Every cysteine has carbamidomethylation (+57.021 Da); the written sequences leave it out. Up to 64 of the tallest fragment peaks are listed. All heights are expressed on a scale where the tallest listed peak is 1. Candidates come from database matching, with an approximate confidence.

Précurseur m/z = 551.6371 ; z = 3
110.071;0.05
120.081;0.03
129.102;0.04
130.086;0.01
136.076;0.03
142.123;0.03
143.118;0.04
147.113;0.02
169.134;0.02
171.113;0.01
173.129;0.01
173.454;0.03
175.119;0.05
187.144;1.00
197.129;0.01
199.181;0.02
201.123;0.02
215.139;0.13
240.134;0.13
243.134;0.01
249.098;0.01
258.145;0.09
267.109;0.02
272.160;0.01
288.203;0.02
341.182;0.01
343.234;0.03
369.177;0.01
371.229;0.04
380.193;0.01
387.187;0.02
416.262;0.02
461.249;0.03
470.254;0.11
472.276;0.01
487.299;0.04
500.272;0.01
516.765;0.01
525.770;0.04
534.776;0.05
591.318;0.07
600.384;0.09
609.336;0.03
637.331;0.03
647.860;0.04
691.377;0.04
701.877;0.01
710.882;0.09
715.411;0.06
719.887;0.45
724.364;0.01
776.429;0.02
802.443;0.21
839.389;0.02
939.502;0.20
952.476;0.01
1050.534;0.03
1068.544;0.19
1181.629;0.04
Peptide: TIGSLIEHSDLAQLR (0.99)
PTMs: none | Monoisotopic mass: 1651.8893 Da | Precursor mass error: +0.1 ppm | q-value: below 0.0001 | Protein: Methyl-accepting chemotaxis protein (SMUL_2844, A0AA86AQW1) | Location: 28-42 | Organism: Sulfurospirillum multivorans | Measured neutral mass: 1651.889 Da | Order not shown by the fragments: none
Fragment assignments:
110.071;0.05 imm. H
120.081;0.03 unknown
129.102;0.04 unknown
130.086;0.01 unknown
136.076;0.03 unknown
142.123;0.03 unknown
143.118;0.04 internal-IG-28
147.113;0.02 unknown
169.134;0.02 unknown
171.113;0.01 internal-IG
173.129;0.01 internal-SL-28
173.454;0.03 unknown
175.119;0.05 y1
187.144;1.00 a2
197.129;0.01 b2-18
199.181;0.02 unknown
201.123;0.02 internal-SL
215.139;0.13 b2
240.134;0.13 internal-IGS-18
243.134;0.01 internal-IE
249.098;0.01 internal-EH-18
258.145;0.09 internal-IGS
267.109;0.02 internal-EH
272.160;0.01 b3
288.203;0.02 y2
341.182;0.01 b4-18
343.234;0.03 unknown
369.177;0.01 unknown
371.229;0.04 internal-IGSL
380.193;0.01 internal-IEH
387.187;0.02 internal-SDLA
416.262;0.02 y3
461.249;0.03 y8-18(2+)
470.254;0.11 y8(2+)
472.276;0.01 b5
487.299;0.04 y4
500.272;0.01 unknown
516.765;0.01 unknown
525.770;0.04 y9-18(2+)
534.776;0.05 y9(2+)
591.318;0.07 y10(2+)
600.384;0.09 y5
609.336;0.03 unknown
637.331;0.03 unknown
647.860;0.04 y11(2+)
691.377;0.04 y12(2+)
701.877;0.01 unknown
710.882;0.09 y13-18(2+)
715.411;0.06 y6
719.887;0.45 y13(2+)
724.364;0.01 unknown
776.429;0.02 y14(2+)
802.443;0.21 y7
839.389;0.02 unknown
939.502;0.20 y8
952.476;0.01 unknown
1050.534;0.03 y9-18
1068.544;0.19 y9
1181.629;0.04 y10

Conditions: The study covers Sulfurospirillum multivorans and Sulfurospirillum cavolei NBRC 109482. Sample details: material: cells; extract: crude extract, short SDS gel cleanup. Proteins were subjected to digestion with trypsin. Acquisition details: instrument Orbitrap Fusion, fragmentation HCD.